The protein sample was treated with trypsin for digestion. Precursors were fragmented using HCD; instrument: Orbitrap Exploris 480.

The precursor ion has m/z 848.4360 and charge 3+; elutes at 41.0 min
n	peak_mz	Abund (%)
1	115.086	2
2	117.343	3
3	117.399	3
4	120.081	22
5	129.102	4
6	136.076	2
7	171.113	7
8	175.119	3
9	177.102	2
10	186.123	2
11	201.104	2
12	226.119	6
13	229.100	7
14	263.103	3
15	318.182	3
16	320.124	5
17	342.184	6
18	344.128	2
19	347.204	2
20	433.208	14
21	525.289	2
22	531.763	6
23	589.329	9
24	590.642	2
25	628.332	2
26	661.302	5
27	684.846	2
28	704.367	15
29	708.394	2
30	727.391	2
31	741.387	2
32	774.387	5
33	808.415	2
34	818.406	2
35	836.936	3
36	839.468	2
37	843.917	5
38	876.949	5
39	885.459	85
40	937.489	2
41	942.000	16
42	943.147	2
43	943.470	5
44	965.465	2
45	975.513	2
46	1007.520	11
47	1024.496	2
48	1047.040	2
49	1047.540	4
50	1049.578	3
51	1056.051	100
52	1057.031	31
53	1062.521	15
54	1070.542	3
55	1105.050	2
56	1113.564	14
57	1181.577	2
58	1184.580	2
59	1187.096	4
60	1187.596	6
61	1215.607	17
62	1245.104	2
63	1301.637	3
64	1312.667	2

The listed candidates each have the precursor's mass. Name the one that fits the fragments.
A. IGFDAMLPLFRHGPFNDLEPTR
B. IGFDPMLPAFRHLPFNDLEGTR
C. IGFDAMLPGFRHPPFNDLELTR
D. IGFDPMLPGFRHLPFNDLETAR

Best fit: D

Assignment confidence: near certain
Peak identities: 120.081 F immonium, 171.113 b2, 175.119 y1, 201.104 internal PM-CO, 229.100 internal PM, 263.103 internal FD, 318.182 b3, 320.124 internal GFD, 342.184 internal PML, 344.128 internal DPM, 347.204 y3, 433.208 b4, 531.763 y9^2, 589.329 y5, 661.302 b6, 684.846 b12^2, 708.394 internal PGFRHL, 741.387 b13^2, 774.387 b7, 808.415 y13^2, 818.406 y7, 836.936 y14^2, 876.949 y15-NH3^2, 885.459 y15^2, 942.000 y16^2, 965.465 y8, 1007.520 y17^2, 1047.040 y18-H2O^2, 1047.540 y18-NH3^2, 1056.051 y18^2, 1062.521 y9, 1105.050 y19-NH3^2, 1113.564 y19^2, 1187.096 y20^2, 1187.596 y20^2 iso1, 1215.607 y21^2, 1312.667 y11